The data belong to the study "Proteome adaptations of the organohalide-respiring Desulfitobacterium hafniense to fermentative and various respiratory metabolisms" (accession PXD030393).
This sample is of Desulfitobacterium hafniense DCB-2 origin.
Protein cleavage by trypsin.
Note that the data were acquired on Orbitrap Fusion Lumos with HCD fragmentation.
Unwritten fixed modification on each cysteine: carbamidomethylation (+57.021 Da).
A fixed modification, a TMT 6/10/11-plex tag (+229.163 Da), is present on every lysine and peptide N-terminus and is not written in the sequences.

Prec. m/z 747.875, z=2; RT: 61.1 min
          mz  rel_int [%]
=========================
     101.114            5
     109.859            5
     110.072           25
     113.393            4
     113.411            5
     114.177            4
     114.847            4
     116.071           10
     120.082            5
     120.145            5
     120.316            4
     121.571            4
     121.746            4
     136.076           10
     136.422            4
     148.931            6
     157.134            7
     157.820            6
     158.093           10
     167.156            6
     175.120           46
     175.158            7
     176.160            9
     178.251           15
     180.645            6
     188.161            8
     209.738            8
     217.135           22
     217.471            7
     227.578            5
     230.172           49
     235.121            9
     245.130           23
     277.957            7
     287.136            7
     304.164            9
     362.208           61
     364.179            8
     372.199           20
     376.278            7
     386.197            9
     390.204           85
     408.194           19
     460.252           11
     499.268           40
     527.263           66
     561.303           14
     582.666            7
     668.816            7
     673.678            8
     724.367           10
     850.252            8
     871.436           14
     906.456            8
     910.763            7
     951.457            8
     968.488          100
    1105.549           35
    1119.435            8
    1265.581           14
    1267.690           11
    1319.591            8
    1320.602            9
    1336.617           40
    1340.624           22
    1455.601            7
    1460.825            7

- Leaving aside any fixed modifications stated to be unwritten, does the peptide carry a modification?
  Yes, the peptide carries deamidation on Q9.

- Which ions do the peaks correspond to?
  968.488 = y8, 390.204 = b1, 527.263 = b2, 362.208 = a1, 230.172 = cleaved tag, 175.120 = y1, 499.268 = a2, 1105.549 = y9, 110.072 = H immonium, 245.130 = internal PF, 217.135 = internal PF-CO, 408.194 = internal PFY, 561.303 = y5, 871.436 = y7, 460.252 = y4, 136.076 = Y immonium, 158.093 = y1-NH3, 724.367 = y6, 235.121 = internal HP, 304.164 = y2, 951.457 = y8-NH3, 287.136 = y2-NH3, 120.082 = F immonium

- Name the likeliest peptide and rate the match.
  CHPFYTGVQ[+0.9840]R
Estimated confidence: 99%